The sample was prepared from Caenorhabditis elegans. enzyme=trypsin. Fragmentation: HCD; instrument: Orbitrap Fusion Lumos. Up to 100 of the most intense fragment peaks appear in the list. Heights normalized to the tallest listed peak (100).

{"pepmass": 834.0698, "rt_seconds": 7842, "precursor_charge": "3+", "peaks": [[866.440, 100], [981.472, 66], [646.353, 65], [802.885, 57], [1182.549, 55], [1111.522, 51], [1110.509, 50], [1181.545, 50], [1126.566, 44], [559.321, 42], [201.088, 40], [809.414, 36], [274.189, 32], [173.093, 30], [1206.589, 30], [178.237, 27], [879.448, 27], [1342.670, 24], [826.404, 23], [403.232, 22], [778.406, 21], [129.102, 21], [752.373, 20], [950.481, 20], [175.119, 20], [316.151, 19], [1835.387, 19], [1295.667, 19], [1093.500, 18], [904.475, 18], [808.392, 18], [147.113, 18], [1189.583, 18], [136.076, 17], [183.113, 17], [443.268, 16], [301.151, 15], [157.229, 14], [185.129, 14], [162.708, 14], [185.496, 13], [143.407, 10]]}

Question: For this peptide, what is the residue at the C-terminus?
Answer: It is arginine (R).

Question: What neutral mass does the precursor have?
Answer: 2499.188 Da, found by subtracting 1.00728 from the m/z and multiplying the difference by 3.

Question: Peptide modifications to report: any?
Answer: Affirmative: oxidation on M8.

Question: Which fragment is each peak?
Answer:
175.12 y1
274.19 y2
403.23 y3
559.32 y5
646.35 y6
809.41 y7
866.44 y8
981.47 y9
1110.51 y10
1181.55 y11
201.09 b2
1206.59 b10
173.09 a2
185.13 int LA
136.08 imm Y
1182.55 y11 isotope

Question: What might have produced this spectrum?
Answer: AELNNFLM[+15.9949]KELAEDGYSGVEVR [very high]

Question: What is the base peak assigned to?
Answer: For m/z 866.440, the assignment is y8: the last 8 residues (GYSGVEVR), charge 1+.